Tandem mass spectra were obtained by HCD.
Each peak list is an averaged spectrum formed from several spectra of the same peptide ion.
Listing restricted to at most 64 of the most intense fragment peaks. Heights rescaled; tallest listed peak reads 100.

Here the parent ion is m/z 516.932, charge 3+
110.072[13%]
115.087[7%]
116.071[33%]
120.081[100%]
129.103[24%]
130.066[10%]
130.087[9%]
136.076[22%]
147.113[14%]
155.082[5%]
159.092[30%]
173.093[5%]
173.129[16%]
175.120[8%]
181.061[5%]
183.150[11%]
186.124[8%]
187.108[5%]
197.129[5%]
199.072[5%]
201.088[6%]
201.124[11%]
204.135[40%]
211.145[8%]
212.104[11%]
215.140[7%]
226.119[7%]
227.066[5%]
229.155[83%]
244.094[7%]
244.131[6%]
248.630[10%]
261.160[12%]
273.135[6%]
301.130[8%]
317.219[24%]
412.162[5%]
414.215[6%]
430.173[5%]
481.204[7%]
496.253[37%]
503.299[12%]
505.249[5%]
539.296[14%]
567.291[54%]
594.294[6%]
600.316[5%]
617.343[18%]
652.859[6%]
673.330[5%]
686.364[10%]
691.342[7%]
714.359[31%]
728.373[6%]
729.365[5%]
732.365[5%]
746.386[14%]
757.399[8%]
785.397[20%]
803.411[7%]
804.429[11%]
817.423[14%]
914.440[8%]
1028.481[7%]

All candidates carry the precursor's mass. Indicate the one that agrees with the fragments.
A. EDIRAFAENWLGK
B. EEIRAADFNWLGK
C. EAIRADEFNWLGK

Answer: A, EDIRAFAENWLGK. Series b and y, matched ions: 11 for A, 7 for B and 8 for C.

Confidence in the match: firm
Ions assigned: immonium F = 120.081, b5-18 = 567.291, y2 = 204.135, b4-18 = 496.253, b6-18 = 714.359, immonium W = 159.092, y3 = 317.219, y1-18 = 129.103, b7-18 = 785.397, y5 = 617.343, y1 = 147.113, y6 = 746.386, y7 = 817.423, y4 = 503.299, b4-18^2 = 248.630, y1-17 = 130.087, internal NW = 301.130, b8-18 = 914.440, y2-18 = 186.124, internal EN = 244.094, b9-18 = 1028.481, b7 = 803.411, y11^2 = 652.859, internal NW-28 = 273.135, y6-18 = 728.373, internal AE = 201.088, internal NWL = 414.215, y6-17 = 729.365, internal ENW = 430.173, b2-18 = 227.066, internal AE-28 = 173.093, internal ENW-18 = 412.162, b6 = 732.365, y5-17 = 600.316, b11^2 = 673.330, y2-17 = 187.108